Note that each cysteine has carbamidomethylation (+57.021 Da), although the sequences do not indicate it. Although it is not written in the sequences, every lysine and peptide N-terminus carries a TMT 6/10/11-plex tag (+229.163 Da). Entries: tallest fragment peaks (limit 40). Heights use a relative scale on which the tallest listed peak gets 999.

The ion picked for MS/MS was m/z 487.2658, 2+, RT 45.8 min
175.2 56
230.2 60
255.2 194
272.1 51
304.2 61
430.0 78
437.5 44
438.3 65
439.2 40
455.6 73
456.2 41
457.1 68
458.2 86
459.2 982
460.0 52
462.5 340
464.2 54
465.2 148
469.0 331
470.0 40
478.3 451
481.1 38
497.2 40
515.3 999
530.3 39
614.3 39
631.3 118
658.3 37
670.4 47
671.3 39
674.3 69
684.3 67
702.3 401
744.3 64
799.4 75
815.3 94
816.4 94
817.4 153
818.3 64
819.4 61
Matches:
#1 GGDATAPR 99%
Modified residues: only the fixed ones; Theoretical neutral mass: 972.5191 Da; Error: -2.2 ppm; Share of listed intensity explained: 62%; Backbone bonds with an ion: 5 of 7; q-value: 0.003; Residues the ladder does not order: G1-D3
Labelled peaks: 175.2: y1, 272.1: y2, 515.3: y5, 459.2: b3, 530.3: b4, 631.3: b5, 702.3: b6, 799.4: b7, 255.2: y2-NH3, 497.2: y5-H2O, 670.4: y7-NH3, 684.3: b6-H2O, 674.3: a6, 478.3: precursor-H2O++, 460.0: b3 isotope

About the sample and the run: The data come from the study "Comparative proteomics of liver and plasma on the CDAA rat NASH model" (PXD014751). The specimen is from Rattus norvegicus. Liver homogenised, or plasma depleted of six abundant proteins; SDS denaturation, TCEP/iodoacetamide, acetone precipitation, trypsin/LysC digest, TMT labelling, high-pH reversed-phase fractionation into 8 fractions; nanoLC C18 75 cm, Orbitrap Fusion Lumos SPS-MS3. The sample: strain: Han Wistar (RjHan:WI); time: 12 weeks on diet; diet: CDAA and CSAA animals mixed in one TMT plex. Peptides were generated by digestion with trypsin. MS2 spectra: CID, acquired on Orbitrap Fusion Lumos. Low-resolution MS/MS; allow 0.5 m/z on fragment masses.